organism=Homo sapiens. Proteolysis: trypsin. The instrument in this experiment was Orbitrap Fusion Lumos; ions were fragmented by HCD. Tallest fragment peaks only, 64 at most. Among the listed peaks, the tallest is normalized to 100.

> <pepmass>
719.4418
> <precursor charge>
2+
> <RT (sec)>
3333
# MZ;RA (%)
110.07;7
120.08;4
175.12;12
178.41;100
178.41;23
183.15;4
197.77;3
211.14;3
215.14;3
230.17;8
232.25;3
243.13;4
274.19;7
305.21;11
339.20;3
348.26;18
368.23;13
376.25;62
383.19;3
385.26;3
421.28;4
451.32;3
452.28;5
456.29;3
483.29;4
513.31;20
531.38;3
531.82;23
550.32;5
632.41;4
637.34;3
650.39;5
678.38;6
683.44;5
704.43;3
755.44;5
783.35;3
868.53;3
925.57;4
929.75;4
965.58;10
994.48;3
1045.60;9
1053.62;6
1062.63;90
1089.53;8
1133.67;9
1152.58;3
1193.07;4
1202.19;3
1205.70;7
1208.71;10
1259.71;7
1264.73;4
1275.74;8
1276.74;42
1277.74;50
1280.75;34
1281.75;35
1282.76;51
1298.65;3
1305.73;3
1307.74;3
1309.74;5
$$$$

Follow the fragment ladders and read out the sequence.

For precursor m/z 719.4418 and charge 2+: neutral mass 1436.869 Da.

y series | from C-terminus | start H2O + H+ (19.018):
y1 175.12: +156.10 = R
y3 385.26: +210.14 = a mass that would fit L/I + P
y4 456.29: +71.03 = A
y5 513.31: +57.02 = G
y7 755.44: +242.13 = a mass that would fit E + L/I
y8 868.53: +113.09 = L/I
y9 965.58: +97.05 = P
y10 1062.63: +97.05 = P
Remaining mass between the last y ion and MH+: 375.25 = A with the terminal +304.21

b ions: N-terminus first, starting mass one proton (1.007):
b1 376.25: +375.24 = A with the terminal +304.21
b? 683.44: +307.19 = an unread stretch
b? 925.57: +242.13 = a mass that would fit E + L/I
b? 1053.62: +128.05 = a mass that would fit Q, or A + G
Subtracting water and the last b ion from MH+: 366.25 = an unread stretch

What the steps support is (tmtpro)-APPL<242.13>GA<210.14>R; they leave the rest open. I and L are not distinguished.

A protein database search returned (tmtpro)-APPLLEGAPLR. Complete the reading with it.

242.13 Da is LE, whose residues add up to 242.127.
210.14 Da is PL, whose residues add up to 210.137.
The whole peptide comes to 1436.868 Da, against 1436.869 measured.

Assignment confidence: very strong, 99%
What each peak is: y10+ = 1062.63; b1+ = 376.25; y10++ = 531.82; y5+ = 513.31; a1+ = 348.26; y3-NH3+ = 368.23; y1+ = 175.12; intact tag = 305.21; y9+ = 965.58; y10-NH3+ = 1045.60; b8+ = 1053.62; b4+ = 683.44; y7+ = 755.44; internal PPLLE = 550.32; b6+ = 925.57; y9++ = 483.29; internal PPLL = 421.28; y3+ = 385.26; y4+ = 456.29; internal GAPL = 339.20; y8+ = 868.53